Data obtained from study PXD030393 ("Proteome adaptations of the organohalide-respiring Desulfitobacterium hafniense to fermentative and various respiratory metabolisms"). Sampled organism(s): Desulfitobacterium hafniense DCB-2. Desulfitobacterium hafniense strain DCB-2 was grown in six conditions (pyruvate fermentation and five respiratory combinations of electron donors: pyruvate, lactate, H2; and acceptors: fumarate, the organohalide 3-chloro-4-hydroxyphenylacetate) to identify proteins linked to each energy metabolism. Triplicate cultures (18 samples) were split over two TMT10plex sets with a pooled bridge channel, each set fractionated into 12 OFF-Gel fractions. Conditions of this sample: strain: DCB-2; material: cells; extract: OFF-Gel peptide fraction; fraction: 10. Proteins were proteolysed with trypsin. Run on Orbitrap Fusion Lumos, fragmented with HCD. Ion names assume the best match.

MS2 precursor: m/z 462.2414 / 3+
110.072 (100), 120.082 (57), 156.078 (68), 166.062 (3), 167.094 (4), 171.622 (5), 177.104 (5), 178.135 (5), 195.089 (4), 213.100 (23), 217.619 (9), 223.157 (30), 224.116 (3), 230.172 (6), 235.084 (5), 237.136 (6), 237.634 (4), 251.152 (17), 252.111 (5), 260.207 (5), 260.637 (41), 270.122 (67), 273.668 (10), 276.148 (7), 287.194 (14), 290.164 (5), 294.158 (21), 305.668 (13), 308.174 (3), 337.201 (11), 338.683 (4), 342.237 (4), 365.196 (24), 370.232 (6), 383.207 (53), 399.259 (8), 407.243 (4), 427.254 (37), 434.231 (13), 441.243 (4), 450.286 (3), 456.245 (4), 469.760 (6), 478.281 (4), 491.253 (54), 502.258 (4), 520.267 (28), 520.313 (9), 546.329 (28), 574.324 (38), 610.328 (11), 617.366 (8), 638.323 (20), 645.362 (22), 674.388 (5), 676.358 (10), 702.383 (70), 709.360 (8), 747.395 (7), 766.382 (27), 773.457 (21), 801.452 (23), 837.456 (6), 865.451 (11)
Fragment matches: y1 +H = 156.078 | y2 +G = 213.100 | y3 +G = 270.122 | y4 +I = 383.207 | y5 +H = 520.267 | y5^2 = 260.637 | y7 +GV = 676.358 | y7^2 = 338.683 | y8 +A = 747.395 | b1 +[TMT6plex]-G = 287.194 | b2 +M[Oxidation] = 434.231 | b3 +G = 491.253 | b4 +F = 638.323 | b5 +A = 709.360 | b6 +G = 766.382 | b7 +V = 865.451 | y2-H2O = 195.089 | y3-H2O = 252.111 | y4-H2O = 365.196 | b2-CH4SO = 370.232 | b3-CH4SO = 427.254 | b4-CH4SO = 574.324 | b5-CH4SO = 645.362 | b6-CH4SO = 702.383 | b7-CH4SO = 801.452 | a4 = 610.328 | a7 = 837.456 | internal HI-CO = 223.157 | internal VH = 237.136 | internal HI = 251.152 | internal GVH = 294.158 | internal HIG = 308.174 | internal GVHI = 407.243 | immonium H = 110.072 | immonium F = 120.082 | intact tag = 230.172
Candidates:
#1 [TMT6plex]-GM[Oxidation]GFAGVHIGGH 99%
Calculated mass: 1383.6920 Da; Share of listed intensity explained: 82%; Bond coverage: 11 of 11; Measured neutral mass: 1383.702 Da; Termini: one end was not made by the enzyme; Order taken from the database: none